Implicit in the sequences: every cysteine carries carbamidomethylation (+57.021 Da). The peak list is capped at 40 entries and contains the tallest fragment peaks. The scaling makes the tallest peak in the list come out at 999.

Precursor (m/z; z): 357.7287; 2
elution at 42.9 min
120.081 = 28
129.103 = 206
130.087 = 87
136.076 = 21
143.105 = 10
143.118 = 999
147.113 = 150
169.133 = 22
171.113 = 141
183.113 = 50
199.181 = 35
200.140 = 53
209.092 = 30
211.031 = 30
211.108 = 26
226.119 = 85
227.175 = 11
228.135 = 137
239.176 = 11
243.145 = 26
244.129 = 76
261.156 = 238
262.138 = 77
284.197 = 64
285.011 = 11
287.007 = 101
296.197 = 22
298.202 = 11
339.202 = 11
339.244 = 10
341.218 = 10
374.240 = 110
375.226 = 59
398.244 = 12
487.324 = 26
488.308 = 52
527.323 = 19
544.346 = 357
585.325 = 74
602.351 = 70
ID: GIGLLNK
Probability correct: 0.99
Modified residues: none
Molecular formula: C32H59N9O9
Calculated mass: 713.4436 Da
Bonds covered: 5 of 6
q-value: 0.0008
Protein match: Riboflavin biosynthesis protein RibBA (ribBA, Q186Q4)
Residues: 295-301
Annotated peaks: 147.113 [y1]; 261.156 [y2]; 374.240 [y3]; 487.324 [y4]; 544.346 [y5]; 171.113 [b2]; 228.135 [b3]; 341.218 [b4]; 129.103 [y1-H2O]; 130.087 [y1-NH3]; 243.145 [y2-H2O]; 244.129 [y2-NH3]; 527.323 [y5-NH3]; 143.118 [a2]; 200.140 [a3]; 199.181 [internal LL-CO]; 227.175 [internal LL]; 284.197 [internal IGL]; 398.244 [internal GLLN]

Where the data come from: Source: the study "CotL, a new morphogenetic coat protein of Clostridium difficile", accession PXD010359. The sample under study is from Clostridioides difficile 630. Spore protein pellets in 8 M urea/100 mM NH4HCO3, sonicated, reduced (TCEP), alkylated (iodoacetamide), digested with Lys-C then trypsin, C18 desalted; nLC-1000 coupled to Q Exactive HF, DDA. Protease used: trypsin. Instrument: Q Exactive HF, HCD.